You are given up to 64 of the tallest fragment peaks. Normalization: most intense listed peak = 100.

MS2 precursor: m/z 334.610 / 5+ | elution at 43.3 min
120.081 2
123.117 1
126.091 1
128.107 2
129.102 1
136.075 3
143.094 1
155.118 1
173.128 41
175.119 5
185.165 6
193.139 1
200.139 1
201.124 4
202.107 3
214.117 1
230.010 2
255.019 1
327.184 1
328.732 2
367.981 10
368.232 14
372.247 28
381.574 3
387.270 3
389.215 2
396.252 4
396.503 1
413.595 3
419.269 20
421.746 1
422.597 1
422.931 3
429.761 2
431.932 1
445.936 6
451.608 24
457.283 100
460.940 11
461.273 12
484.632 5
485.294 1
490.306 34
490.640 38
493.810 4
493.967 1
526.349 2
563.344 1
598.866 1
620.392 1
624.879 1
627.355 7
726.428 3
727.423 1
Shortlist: {"SLVNIRKDSLRLVR": "99%"}
Mods: none
Molecular formula: C72H133N25O20
Share of listed intensity explained: 67%
Cleavages seen: 10 of 13
Species: Homo sapiens
Neutral mass: 1668.014 Da
Order not shown by the fragments: S1-L2, L10-R11, L12-V13
Annotation:
120.081 2 unknown
123.117 1 unknown
126.091 1 unknown
128.107 2 unknown
129.102 1 unknown
136.075 3 unknown
143.094 1 unknown
155.118 1 unknown
173.128 41 a2
175.119 5 y1
185.165 6 unknown
193.139 1 unknown
200.139 1 unknown
201.124 4 b2
202.107 3 unknown
214.117 1 VN internal
230.010 2 unknown
255.019 1 unknown
327.184 1 unknown
328.732 2 y5²⁺
367.981 10 unknown
368.232 14 unknown
372.247 28 y6²⁺
381.574 3 y9³⁺
387.270 3 y3
389.215 2 unknown
396.252 4 unknown
396.503 1 unknown
413.595 3 unknown
419.269 20 y10³⁺
421.746 1 unknown
422.597 1 unknown
422.931 3 unknown
429.761 2 y7²⁺
431.932 1 unknown
445.936 6 unknown
451.608 24 unknown
457.283 100 y11³⁺
460.940 11 unknown
461.273 12 unknown
484.632 5 unknown
485.294 1 y8-NH3²⁺
490.306 34 y12³⁺
490.640 38 y12³⁺ M+1
493.810 4 y8²⁺
493.967 1 unknown
526.349 2 y4-NH3
563.344 1 y9-NH3²⁺
598.866 1 unknown
620.392 1 unknown
624.879 1 unknown
627.355 7 unknown
726.428 3 unknown
727.423 1 unknown

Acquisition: The analysed material came from Homo sapiens. The digesting enzyme was trypsin. Fragmentation | HCD.